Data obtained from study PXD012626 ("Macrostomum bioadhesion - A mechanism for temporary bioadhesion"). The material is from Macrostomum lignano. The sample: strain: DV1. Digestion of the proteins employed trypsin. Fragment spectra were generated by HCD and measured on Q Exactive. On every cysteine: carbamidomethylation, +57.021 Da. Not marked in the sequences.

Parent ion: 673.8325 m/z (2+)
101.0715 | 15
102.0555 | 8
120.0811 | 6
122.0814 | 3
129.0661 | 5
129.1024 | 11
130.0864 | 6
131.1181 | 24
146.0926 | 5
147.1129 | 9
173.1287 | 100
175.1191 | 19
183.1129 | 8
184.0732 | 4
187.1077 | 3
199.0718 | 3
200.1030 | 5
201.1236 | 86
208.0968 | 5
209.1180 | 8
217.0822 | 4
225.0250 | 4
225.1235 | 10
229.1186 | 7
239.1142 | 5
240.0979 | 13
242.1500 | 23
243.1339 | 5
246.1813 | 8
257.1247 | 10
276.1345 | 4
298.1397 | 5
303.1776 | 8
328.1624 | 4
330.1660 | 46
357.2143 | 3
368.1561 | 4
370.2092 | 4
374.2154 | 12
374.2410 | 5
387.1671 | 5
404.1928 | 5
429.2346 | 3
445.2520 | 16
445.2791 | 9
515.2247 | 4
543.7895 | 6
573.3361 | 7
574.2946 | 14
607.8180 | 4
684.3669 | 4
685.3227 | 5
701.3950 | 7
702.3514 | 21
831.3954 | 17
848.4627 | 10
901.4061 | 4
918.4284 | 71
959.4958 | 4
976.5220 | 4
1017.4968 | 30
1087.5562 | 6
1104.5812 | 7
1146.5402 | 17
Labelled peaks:
mz,ion
175.12,y1
303.18,y2
374.22,y3
445.25,y4
574.29,y5
702.35,y6
831.40,y7
918.43,y8
1017.50,y9
1146.54,y10
201.12,b2
330.17,b3
429.23,b4
685.32,y6-NH3
901.41,y8-NH3
183.11,b2-H2O
173.13,a2
187.11,int(VS)
199.07,int(SE-H2O)
200.10,int(AQ)
217.08,int(SE)
225.12,int(LE-H2O)
229.12,int(EV)
243.13,int(LE)
101.07,imm. Q
102.06,imm. E
Best hit: SLEVSEQEAAQR
Posterior probability: 0.99
PTMs: none
Elemental formula: C54H91N17O23
Cleavages seen: 10 of 11
Residues whose order the peaks leave open: S1-L2
Probable second peptide in the scan: LQQQFQQAQVK/2 at m/z 673.37, with y1 147.11, b2 242.15, y2 246.18, b3 370.21, y3 374.24, y4 445.28, y5 573.34, y6 701.40, y7 848.46, y8 976.52, y9 1104.58